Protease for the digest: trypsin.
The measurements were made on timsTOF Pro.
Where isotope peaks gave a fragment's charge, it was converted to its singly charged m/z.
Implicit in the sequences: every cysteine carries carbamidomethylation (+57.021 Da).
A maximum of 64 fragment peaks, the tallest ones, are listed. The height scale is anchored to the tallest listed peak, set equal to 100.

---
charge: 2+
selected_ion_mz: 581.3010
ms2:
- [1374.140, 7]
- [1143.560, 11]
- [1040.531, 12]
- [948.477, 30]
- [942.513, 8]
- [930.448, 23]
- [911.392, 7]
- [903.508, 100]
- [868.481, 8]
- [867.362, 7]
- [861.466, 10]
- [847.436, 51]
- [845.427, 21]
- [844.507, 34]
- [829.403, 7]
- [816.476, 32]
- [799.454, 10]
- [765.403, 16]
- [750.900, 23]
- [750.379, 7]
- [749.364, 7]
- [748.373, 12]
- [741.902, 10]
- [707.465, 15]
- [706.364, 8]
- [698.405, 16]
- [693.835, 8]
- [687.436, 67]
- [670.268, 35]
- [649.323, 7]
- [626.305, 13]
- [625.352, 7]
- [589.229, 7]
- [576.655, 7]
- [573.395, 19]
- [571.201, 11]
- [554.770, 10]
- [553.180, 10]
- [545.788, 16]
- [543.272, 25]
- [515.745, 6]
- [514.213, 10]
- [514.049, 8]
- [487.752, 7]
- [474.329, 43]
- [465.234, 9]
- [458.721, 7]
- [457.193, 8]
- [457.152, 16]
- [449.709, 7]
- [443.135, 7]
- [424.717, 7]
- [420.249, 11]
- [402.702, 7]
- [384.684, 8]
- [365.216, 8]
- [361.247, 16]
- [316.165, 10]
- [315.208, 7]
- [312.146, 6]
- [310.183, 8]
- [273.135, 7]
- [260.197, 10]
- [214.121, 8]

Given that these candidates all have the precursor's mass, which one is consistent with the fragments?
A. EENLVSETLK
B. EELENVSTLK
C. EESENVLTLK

Answer: C (EESENVLTLK).

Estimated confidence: high, 99%
Peak identities:
260.197,y2
361.247,y3
457.152,b4-H2O
474.329,y4
571.201,b5-H2O
573.395,y5
670.268,b6-H2O
687.436,y6
799.454,y7-NH3
816.476,y7
903.508,y8